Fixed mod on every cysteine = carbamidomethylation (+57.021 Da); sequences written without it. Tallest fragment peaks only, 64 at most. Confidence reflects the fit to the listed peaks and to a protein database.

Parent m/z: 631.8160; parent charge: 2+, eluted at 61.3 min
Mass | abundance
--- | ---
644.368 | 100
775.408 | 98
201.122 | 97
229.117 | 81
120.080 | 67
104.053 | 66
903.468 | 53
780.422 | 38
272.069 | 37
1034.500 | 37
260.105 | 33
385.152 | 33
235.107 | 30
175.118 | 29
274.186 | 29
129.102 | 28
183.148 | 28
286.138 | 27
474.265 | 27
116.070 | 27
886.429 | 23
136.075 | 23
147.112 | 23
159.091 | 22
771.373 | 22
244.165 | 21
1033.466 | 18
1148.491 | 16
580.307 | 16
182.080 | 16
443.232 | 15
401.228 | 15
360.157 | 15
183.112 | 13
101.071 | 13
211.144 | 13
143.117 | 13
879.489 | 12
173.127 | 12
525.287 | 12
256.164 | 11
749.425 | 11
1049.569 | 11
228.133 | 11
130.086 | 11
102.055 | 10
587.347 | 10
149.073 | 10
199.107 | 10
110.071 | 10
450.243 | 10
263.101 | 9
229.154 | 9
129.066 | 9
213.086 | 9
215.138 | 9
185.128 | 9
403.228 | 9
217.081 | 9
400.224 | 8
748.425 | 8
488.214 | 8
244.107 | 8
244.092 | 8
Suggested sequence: DLMQMGLAEVR
Match confidence: secure, 99%
Chemical formula: C52H91N15O17S2
Theoretical neutral mass: 1261.6159 Da
Intensity explained: 48%
Bonds covered: 9 of 10
Protein match: Phospholipase D3-like (LOC116287953, A0A6P8H4Z5)
Location: 186-196
Precursor neutral mass: 1261.617 Da
What each peak is:
101.071 Q immonium
102.055 E immonium
104.053 M immonium
175.118 y1
185.128 int(LA)
201.122 a2
229.117 b2
260.105 int(MQ)
274.186 y2
360.157 b3
403.228 y3
443.232 y8-H2O 2+
474.265 y4
488.214 b4
587.347 y5
644.368 y6
775.408 y7
903.468 y8
1034.500 y9

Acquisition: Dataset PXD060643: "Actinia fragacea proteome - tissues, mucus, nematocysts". Biological source: Actinia fragacea. Sample conditions: extract: SDT buffer protein extract, trypsin digest. The peptides come from proteins digested with trypsin. Measured on Q Exactive HF.